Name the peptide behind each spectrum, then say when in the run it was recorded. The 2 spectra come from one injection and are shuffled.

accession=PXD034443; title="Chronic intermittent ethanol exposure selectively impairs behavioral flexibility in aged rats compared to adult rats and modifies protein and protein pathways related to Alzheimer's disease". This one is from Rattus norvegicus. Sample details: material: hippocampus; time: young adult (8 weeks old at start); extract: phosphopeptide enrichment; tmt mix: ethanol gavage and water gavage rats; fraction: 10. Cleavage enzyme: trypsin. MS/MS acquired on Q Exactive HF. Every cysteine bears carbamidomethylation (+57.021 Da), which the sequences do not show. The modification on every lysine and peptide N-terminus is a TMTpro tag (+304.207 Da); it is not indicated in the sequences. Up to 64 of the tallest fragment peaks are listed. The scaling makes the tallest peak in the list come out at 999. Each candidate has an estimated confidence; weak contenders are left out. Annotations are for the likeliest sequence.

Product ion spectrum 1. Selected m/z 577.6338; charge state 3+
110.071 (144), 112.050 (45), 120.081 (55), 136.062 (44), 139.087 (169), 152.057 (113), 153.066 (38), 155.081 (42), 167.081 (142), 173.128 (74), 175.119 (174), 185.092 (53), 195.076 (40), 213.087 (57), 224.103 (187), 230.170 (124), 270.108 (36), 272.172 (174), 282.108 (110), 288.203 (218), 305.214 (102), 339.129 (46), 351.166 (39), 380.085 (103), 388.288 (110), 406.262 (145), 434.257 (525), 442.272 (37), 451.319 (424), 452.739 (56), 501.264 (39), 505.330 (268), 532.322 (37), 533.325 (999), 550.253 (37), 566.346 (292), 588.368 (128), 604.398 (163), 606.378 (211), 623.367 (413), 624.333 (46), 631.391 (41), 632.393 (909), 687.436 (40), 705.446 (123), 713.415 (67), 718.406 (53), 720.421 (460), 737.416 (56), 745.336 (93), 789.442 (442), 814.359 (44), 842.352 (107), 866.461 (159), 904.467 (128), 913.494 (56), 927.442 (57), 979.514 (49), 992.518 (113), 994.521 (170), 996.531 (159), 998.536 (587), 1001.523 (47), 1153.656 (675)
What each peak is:
- 451.319: y1 +K
- 566.346: y2 +D
- 623.367: y3 +G
- 720.421: y4 +P
- 550.253: y7++ +PDS(+79.97)
- 434.257: b1 +E
- 533.325: b2 +V
- 632.393: b3 +V
- 789.442: y5-H3PO4
- 904.467: y6-H3PO4
- 452.739: y6-H3PO4++
- 1001.523: y7-H3PO4
- 501.264: y7-H3PO4++
- 913.494: b6-H3PO4
- 406.262: a1
- 505.330: a2
- 604.398: a3
- 155.081: internal PG
- 185.092: internal PD-CO
- 213.087: internal PD
- 270.108: internal PGD
- 380.085: internal PDS(+79.97)
- 305.214: whole tag
Candidates:
#1 EVVPDS(+79.97)PGDK (near certain, 99%)
Elution time: 70.8 minutes

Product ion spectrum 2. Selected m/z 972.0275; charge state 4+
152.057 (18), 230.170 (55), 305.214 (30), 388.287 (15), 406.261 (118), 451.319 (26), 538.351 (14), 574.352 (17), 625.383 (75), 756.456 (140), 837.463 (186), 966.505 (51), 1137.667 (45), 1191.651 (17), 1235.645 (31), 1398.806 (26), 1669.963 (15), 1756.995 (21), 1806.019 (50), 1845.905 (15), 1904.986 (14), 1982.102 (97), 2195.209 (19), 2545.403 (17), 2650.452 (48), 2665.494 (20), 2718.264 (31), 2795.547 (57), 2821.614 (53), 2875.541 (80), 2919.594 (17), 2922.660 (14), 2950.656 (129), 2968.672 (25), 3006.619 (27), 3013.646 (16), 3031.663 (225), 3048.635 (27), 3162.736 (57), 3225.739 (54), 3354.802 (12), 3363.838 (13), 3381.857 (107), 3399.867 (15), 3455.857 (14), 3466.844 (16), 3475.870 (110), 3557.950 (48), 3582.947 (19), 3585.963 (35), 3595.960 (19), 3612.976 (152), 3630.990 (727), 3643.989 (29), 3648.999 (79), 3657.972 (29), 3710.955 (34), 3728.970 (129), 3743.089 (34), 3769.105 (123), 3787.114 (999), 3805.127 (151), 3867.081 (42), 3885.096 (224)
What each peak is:
- 451.319: y1 +K
- 538.351: y2 +S
- 625.383: y3 +S
- 837.463: y5 +PD
- 966.505: y6 +E
- 1398.806: y7 +K
- 756.456: y8++ +L
- 1669.963: y10 +GT
- 1756.995: y11 +S
- 1982.102: y13 +PQ
- 2650.452: y19
- 3031.663: y22 +PQR
- 406.261: b1 +T
- 574.352: b3 +PA
- 1235.645: b8
- 2919.594: b21
- 3048.635: b22 +E
- 3013.646: y22-H2O
- 3381.857: y26-H3PO4
- 1137.667: b8-H3PO4
- 1806.019: b14-H3PO4
- 2821.614: b21-H3PO4
- 2950.656: b22-H3PO4
- 3162.736: b24-H3PO4
- 3885.096: p
- 305.214: whole tag
Candidates:
#1 TPALS(+79.97)PQRPLTTQQPQSGTLKEPDSSK (near certain, 99%)
Elution time: 75.5 minutes